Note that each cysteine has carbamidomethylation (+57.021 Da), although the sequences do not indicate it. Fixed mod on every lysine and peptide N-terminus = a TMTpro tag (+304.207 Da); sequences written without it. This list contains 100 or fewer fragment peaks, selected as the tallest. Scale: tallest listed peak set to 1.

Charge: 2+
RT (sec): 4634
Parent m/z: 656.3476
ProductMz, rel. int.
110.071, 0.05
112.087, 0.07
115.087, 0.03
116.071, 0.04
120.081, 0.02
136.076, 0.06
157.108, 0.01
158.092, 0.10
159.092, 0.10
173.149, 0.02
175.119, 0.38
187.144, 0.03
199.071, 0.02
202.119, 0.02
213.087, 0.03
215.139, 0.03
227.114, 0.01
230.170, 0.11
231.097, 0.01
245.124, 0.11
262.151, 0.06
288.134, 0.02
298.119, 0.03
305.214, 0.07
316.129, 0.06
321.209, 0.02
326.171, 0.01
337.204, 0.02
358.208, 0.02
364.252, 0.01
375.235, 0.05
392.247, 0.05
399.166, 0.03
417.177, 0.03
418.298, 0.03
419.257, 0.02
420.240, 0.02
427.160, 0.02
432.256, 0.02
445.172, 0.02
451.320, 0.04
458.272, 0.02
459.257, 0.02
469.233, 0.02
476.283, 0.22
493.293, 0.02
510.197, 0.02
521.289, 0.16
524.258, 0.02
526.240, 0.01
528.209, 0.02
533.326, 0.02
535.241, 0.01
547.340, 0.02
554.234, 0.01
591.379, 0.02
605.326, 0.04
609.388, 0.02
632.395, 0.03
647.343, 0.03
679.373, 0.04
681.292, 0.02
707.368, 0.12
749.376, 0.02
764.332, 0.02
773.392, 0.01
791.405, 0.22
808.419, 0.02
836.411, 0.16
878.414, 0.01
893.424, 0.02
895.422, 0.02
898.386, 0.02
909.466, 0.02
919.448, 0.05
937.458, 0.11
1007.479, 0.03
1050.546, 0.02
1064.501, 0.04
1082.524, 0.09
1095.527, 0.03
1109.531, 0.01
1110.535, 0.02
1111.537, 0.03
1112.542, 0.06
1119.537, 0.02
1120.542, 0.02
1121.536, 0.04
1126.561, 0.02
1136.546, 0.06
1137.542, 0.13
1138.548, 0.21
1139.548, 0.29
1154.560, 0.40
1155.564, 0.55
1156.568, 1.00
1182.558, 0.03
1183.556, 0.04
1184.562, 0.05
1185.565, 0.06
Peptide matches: {"SEWETLSR": 0.99}
Chemical formula: C51[13C]7H91N13[15N]2O19 | Calculated monoisotopic mass: 1310.6791 Da | Backbone bonds with an ion: 7 of 7 | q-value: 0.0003 | Protein: Cell division cycle and apoptosis regulator protein 1 (CCAR1, Q8IX12) | Residues: 584-591
Peak identities: y1 = 175.12; y4 = 476.28; y6 = 791.41; b2 = 521.29; b4 = 836.41; b3 = 707.37; y2-NH3 = 245.12; b5 = 937.46; y1-NH3 = 158.09; imm(W) = 159.09; imm(R-NH3) = 112.09; cleaved tag = 305.21; y2 = 262.15; b5-H2O = 919.45; y3 = 375.24; b1 = 392.25; a3 = 679.37; y5 = 605.33; parent-H2O^2 = 647.34; internal-WET = 417.18; internal-WET-H2O = 399.17; a4 = 808.42; y3-NH3 = 358.21; y4-NH3 = 459.26; a2 = 493.29; y4-H2O = 458.27; internal-EWE = 445.17; a5 = 909.47; b6 = 1050.55; internal-EWE-H2O = 427.16; a1 = 364.25; y1-H2O = 157.11; y6-H2O = 773.39

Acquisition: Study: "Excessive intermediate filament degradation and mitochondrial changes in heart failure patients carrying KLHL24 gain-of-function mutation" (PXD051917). Organism: Homo sapiens. Cleaved with trypsin. The peptide ions were fragmented by HCD; the mass spectrometer was Orbitrap Exploris 480.